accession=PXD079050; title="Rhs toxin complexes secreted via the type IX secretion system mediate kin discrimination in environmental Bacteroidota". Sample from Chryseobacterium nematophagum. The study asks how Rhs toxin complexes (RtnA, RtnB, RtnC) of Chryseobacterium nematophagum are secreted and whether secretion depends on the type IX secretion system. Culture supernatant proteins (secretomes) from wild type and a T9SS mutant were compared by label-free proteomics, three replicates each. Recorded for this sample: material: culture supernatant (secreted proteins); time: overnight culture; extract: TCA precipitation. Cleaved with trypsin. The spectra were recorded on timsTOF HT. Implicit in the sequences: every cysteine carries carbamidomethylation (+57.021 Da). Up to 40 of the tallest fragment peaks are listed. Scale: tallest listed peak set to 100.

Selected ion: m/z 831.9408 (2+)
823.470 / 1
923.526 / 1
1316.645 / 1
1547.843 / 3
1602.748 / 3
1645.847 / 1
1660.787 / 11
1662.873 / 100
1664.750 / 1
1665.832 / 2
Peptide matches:
#1 DTGRPALIVYDDLSK [low, 60%]
Assigned peaks:
mz,ion
1547.843,y14
923.526,b9
1316.645,b12
1662.873,precursor